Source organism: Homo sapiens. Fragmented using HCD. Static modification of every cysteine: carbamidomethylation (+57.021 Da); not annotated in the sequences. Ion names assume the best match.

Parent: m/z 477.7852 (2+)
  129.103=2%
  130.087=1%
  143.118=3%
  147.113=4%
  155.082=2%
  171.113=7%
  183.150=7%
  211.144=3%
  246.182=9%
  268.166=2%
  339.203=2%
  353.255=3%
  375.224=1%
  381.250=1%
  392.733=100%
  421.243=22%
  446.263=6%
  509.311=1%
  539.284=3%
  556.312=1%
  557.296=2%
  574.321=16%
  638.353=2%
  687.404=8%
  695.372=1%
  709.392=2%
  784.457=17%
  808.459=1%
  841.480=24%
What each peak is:
- 147.113: y1 +K
- 246.182: y2 +V
- 375.224: y3 +E
- 446.263: y4 +A
- 574.321: y5 +Q
- 687.404: y6 +I
- 784.457: y7 +P
- 392.733: y7++
- 841.480: y8 +G
- 421.243: y8++
- 171.113: b2 +LG
- 268.166: b3 +P
- 381.250: b4 +I
- 509.311: b5 +Q
- 709.392: b7 +AE
- 808.459: b8 +V
- 129.103: y1-H2O
- 130.087: y1-NH3
- 556.312: y5-H2O
- 557.296: y5-NH3
- 143.118: a2
- 353.255: a4
- 155.082: internal GP
- 183.150: internal PI-CO
- 211.144: internal PI
- 339.203: internal PIQ
- 539.284: internal PIQAE
- 638.353: internal PIQAEV
Peptide candidates:
#1 LGPIQAEVK: 99%
PTMs: none
Formula: C43H75N11O13
Explained intensity: 100%
Backbone bonds with an ion: 8 of 8
Neutral mass: 953.556 Da